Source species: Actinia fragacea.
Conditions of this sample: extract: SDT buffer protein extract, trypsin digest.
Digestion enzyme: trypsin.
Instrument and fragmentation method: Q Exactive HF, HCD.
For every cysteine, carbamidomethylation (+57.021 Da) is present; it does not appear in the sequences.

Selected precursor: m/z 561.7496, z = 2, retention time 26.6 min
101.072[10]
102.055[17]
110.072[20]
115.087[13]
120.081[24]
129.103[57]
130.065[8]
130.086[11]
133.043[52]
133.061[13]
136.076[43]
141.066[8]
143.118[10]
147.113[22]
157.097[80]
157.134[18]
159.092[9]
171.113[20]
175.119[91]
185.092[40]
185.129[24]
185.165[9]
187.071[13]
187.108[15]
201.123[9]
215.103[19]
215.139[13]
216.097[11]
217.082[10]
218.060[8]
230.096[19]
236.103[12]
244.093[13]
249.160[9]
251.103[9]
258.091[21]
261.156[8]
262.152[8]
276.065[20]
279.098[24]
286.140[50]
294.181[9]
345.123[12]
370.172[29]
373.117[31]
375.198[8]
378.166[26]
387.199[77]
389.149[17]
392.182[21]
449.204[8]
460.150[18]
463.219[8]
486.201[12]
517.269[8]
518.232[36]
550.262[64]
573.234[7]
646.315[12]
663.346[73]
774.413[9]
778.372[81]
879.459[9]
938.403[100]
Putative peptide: SPCDLYPDR
Posterior probability: 0.99
Alternative assignments: -
Mods: only the fixed ones
Formula: C47H71N13O17S
Monoisotopic mass: 1121.4812 Da
Intensity explained: 61%
Backbone bonds with an ion: 7 of 8
Source protein: Mucin-5AC-like (LOC116293413, A0A6P8HLS4)
Location: 1587-1595
Measured neutral mass: 1121.485 Da
Termini: one end was not made by the enzyme
Stretches of unproven order: P7-D8
Fragment annotation:
175.12	y1 +R
387.20	y3 +PD
550.26	y4 +Y
663.35	y5 +L
778.37	y6 +D
938.40	y7 +C
518.23	y8²⁺ +P
185.09	b2 +SP
345.12	b3 +C
460.15	b4 +D
573.23	b5 +L
370.17	y3-NH3
646.32	y5-NH3
157.10	a2
230.10	int PC-CO
258.09	int PC
276.07	int CD
373.12	int PCD
389.15	int CDL
392.18	int DLY
486.20	int PCDL
133.04	immonium C(cam)
136.08	immonium Y